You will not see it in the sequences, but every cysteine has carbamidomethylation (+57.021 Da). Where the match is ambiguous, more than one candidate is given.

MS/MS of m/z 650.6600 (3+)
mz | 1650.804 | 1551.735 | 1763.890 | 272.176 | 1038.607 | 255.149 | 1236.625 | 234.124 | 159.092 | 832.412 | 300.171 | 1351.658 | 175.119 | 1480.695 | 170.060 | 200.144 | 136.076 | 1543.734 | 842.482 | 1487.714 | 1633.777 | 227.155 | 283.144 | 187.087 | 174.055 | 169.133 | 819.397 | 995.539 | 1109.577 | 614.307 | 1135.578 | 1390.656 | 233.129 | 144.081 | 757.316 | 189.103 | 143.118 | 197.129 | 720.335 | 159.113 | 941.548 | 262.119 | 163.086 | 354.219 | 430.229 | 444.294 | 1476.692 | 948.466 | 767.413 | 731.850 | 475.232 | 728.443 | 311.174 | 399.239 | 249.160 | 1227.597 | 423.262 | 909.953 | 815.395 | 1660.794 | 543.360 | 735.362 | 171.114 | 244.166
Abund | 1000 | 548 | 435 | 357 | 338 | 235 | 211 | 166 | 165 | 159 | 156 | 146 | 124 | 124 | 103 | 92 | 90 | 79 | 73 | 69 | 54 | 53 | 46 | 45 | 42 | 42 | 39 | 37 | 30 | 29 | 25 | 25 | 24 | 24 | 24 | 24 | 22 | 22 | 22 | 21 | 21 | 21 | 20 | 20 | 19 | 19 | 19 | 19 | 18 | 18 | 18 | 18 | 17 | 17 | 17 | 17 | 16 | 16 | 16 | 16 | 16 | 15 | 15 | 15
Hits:
  WLVAEDTFRPPYYHR (prob. 99%)
Mods: none
Formula: C93H128N24O23
Calculated mass: 1948.9584 Da
Intensity explained: 64%
Bond coverage: 10 of 14
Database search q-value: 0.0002
Stretches of unproven order: F8-R9, P11-H14
Fragment ions:
- y13, 1650.804
- y12, 1551.735
- y14, 1763.890
- a2, 272.176
- y9, 1236.625
- imm. W, 159.092
- y6, 832.412
- b2, 300.171
- y10, 1351.658
- y1, 175.119
- y11, 1480.695
- imm. Y, 136.076
- y13-NH3, 1633.777
- y8, 1135.578
- VA-CO internal, 143.118
- y11-H2O++, 731.850
- b3, 399.239
- b7, 815.395
- y5, 735.362
- VA internal, 171.114

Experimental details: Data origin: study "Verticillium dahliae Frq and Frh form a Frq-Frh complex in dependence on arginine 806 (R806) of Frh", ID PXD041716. The sample analysed here came from Verticillium dahliae JR2. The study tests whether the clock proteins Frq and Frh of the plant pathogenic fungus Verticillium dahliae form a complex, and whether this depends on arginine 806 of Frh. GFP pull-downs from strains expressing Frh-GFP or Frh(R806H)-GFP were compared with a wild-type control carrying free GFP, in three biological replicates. Recorded for this sample: strain: JR2; material: mycelium; medium: simulated xylem medium; time: 2 days; extract: GFP pull-down eluate. The peptides result from digestion with trypsin. Data acquired on Q Exactive HF. The software merged each recognised isotope cluster into one peak at charge 1.